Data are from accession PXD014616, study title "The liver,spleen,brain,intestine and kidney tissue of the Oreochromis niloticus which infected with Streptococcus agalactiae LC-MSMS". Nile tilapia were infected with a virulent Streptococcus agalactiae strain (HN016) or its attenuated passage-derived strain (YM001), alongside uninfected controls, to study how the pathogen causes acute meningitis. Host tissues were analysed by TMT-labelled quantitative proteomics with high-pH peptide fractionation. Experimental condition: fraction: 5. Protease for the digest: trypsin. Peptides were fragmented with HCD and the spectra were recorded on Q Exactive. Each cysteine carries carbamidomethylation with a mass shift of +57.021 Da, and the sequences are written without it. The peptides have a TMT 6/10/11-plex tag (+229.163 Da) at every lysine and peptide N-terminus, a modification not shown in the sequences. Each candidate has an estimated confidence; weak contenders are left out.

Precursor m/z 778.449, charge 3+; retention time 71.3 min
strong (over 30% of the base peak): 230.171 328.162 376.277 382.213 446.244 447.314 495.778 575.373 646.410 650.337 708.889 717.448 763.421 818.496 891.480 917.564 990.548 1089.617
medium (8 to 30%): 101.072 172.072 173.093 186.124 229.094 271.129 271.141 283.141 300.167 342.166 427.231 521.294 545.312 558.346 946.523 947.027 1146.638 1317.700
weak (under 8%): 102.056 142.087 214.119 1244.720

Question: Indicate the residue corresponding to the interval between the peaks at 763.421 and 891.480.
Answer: The gap is 128.059, which matches glutamine (Q), residue mass 128.059.

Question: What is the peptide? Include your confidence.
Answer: YQELQVVGGNVVTAAQAK - 99%

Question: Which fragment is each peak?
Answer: 376.277: y_1, 447.314: y_2, 575.373: y_3, 646.410: y_4, 717.448: y_5, 818.496: y_6, 917.564: y_7, 1244.720: y_11, 521.294: b_2, 650.337: b_3, 763.421: b_4, 891.480: b_5, 990.548: b_6, 1089.617: b_7, 1146.638: b_8, 1317.700: b_10, 558.346: y_3-NH3, 172.072: int. GN, 173.093: int. TA, 186.124: int. NV-CO, 214.119: int. NV, 229.094: int. GGN, 271.141: int. GNV, 328.162: int. VGGN, 101.072: Q immonium, 102.056: E immonium, 230.171: intact tag